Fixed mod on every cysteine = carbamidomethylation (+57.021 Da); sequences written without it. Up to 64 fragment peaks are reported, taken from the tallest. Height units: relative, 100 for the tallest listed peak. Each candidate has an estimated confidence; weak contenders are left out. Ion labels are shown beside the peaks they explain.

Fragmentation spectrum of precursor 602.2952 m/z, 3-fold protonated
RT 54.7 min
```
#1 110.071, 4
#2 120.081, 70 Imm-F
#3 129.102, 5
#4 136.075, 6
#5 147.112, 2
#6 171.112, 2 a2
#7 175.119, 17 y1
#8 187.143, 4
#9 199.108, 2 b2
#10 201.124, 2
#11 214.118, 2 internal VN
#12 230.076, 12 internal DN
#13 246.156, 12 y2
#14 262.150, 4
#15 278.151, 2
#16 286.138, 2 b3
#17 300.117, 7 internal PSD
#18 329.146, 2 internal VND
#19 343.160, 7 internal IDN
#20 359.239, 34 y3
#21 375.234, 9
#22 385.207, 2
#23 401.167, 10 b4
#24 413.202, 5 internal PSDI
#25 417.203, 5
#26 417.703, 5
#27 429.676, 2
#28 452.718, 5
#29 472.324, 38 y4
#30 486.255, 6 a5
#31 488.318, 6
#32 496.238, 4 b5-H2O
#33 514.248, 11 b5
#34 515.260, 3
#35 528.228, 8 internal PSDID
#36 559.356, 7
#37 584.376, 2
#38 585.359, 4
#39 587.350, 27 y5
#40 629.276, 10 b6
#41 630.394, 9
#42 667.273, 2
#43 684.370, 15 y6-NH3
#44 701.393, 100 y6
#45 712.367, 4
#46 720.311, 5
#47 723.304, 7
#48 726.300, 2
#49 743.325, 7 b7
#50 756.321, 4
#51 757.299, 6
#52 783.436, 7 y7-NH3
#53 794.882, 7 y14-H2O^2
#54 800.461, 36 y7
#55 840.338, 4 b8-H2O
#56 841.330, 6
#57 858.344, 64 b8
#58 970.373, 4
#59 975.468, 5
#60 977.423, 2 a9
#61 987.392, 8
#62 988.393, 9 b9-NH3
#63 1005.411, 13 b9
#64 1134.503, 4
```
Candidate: TPSDIDNDFVNDIIAR
Certainty: very strong, 98%
Mods: none | Protein: Lysozyme g-like protein 2 (LYG2, Q86SG7) | Organism: Homo sapiens | Residues whose order the peaks leave open: T1-P2

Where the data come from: Organism(s): Homo sapiens. The data were collected using HCD fragmentation.